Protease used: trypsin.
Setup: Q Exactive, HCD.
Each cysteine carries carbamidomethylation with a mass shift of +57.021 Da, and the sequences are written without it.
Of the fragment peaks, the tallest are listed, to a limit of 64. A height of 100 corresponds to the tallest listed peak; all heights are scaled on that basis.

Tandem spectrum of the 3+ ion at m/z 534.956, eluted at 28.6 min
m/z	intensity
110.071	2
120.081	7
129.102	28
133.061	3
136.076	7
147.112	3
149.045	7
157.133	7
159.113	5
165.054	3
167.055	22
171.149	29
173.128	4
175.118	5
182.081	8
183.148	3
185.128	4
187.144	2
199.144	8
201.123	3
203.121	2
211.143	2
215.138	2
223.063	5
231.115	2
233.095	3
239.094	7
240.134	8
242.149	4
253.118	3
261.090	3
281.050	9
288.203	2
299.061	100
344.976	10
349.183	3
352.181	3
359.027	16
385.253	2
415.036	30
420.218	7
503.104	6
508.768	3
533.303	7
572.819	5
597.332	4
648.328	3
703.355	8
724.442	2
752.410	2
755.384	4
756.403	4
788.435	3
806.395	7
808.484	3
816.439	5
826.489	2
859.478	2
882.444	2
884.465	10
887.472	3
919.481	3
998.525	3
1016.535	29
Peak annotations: 175.118 -> y1 +R, 349.183 -> y3 +SS, 420.218 -> y4 +A, 533.303 -> y5 +L, 648.328 -> y6 +D, 806.395 -> y8 +GT, 919.481 -> y9 +L, 1016.535 -> y10 +P, 508.768 -> y10^2, 572.819 -> y11^2 +K, 199.144 -> b2 +VV, 998.525 -> y10-H2O, 171.149 -> a2
Putative peptide: VVMEKPLGTDLASSR
Estimated confidence: 99%
Runners-up: none found
Elemental formula: C68H119N19O23S | Cleavages seen: 10 of 14 | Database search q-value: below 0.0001 | Precursor neutral mass: 1601.846 Da | Order taken from the database: M3-E4, G8-T9